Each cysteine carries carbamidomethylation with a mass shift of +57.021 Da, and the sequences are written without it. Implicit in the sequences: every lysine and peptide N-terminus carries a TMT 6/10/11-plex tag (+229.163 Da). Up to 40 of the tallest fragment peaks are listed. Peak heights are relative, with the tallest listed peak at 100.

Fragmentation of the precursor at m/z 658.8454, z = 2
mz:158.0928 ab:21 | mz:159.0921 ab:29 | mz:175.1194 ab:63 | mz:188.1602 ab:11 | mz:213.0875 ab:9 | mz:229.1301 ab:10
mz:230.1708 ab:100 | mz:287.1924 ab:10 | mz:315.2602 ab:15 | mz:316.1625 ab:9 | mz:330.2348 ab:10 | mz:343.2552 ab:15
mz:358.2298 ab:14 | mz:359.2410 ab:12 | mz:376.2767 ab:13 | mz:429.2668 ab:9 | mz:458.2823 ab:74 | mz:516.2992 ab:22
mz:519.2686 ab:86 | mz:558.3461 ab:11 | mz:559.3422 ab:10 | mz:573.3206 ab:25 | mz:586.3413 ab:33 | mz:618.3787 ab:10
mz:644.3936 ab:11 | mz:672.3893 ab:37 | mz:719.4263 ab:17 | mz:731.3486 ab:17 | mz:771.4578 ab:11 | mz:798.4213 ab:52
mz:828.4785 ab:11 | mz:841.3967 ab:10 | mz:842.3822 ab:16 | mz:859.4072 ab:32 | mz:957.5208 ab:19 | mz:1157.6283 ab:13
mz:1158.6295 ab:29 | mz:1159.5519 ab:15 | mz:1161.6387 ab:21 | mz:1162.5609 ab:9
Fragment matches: 175.12: y1 +R, 519.27: y4 +WTG, 731.35: y6 +PD, 859.41: y7 +Q, 343.26: b1 +L, 458.28: b2 +D, 586.34: b3 +Q, 798.42: b5 +PD, 158.09: y1-NH3, 316.16: y3-NH3, 841.40: y7-H2O, 842.38: y7-NH3, 315.26: a1, 558.35: a3, 213.09: int. PD, 159.09: imm(W), 230.17: tag ion
Candidate: LDQPDWTGR
Confidence: 99%
Elemental formula: C55[13C]4H90N15[15N]O18; Precursor error: +3.0 ppm; Share of listed intensity explained: 63%; Backbone bonds with an ion: 5 of 8; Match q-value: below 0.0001; Organism: Mus musculus; Neutral mass: 1315.676 Da; Order not shown by the fragments: P4-D5, W6-G8
Probable second peptide in the scan: GAASGVVGELAR, charge 2, m/z 658.38; its peaks: 358.23: b2, 359.24: y3, 429.27: b3, 516.30: b4, 573.32: b5, 672.39: b6, 771.46: b7, 828.48: b8, 957.52: b9

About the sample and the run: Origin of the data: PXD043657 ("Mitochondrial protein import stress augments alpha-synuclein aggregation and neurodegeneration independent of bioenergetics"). The biological source of the sample is Mus musculus. Conditions of this sample: material: spinal cord, Triton X-100 insoluble fraction; extract: 0.5% Triton X-100 insoluble fraction. The protease here was trypsin. Run on Orbitrap Fusion Lumos.